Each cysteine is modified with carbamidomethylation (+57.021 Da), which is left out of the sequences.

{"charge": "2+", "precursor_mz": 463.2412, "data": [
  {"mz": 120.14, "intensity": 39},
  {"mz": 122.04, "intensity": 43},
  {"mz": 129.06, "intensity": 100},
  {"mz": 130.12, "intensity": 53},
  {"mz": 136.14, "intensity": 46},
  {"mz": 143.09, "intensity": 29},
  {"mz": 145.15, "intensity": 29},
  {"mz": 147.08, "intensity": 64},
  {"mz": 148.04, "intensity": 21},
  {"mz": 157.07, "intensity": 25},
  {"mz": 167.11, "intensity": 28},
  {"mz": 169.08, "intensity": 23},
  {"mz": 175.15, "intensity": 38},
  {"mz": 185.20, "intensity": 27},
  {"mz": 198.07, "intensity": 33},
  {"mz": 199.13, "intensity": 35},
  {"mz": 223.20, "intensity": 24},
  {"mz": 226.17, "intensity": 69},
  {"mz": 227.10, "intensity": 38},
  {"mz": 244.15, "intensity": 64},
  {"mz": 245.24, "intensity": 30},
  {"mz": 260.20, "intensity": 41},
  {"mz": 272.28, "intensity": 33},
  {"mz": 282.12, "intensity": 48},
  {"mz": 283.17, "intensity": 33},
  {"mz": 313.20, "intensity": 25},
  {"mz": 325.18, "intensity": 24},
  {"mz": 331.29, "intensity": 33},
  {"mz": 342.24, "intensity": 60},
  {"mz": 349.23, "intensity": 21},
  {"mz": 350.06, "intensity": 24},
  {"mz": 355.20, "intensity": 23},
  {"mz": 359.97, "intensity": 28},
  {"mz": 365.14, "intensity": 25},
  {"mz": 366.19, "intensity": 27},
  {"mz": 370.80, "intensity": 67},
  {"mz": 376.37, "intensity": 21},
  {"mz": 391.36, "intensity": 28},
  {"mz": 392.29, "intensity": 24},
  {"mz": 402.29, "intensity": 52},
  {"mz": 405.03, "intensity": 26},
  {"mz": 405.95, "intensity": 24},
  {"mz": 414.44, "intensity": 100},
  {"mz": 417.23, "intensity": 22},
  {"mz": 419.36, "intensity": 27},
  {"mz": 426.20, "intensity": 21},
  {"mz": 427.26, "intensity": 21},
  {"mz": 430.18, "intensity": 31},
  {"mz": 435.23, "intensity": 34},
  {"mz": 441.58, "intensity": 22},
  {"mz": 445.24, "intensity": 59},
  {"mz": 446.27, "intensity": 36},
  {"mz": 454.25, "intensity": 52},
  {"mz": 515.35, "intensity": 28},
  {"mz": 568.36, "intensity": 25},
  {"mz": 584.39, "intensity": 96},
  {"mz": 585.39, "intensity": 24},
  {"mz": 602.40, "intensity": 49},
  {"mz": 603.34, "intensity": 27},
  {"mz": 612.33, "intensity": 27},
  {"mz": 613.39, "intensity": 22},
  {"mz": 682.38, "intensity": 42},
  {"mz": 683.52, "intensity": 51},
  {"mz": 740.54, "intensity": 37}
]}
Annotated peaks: 147.08 [y_1]; 260.20 [y_2]; 331.29 [y_3]; 402.29 [y_4]; 515.35 [y_5]; 682.38 [y_6]; 391.36 [y_7++]; 145.15 [b_2]; 244.15 [b_3]; 584.39 [y_6-H3PO4]; 683.52 [y_7-H3PO4]; 740.54 [y_8-H3PO4]; 226.17 [b_3-H2O]; 426.20 [b_5-H3PO4]; 568.36 [b_7-H3PO4]; 313.20 [b_4-H3PO4 or y_3-H2O]; 414.44 [prec-H3PO4++]; 454.25 [prec-H2O++]; 585.39 [y_6-H3PO4 isotope]
Best match: SGVS[Phospho]LAALK (secure, 99%)
Elemental formula: C37H69N10O15P
Calculated monoisotopic mass: 924.4681 Da
Precursor mass error: -0.3 ppm
Backbone bonds with an ion: 7 of 8
Measured neutral mass: 924.468 Da
Residues whose order the peaks leave open: S1-G2

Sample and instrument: The analysed material came from Homo sapiens. Experimental condition: material: formalin-fixed paraffin-embedded brain tissue; clinical group: normal brain. Instrument: Orbitrap Fusion Lumos. Expect fragment mass errors of up to 0.5 m/z.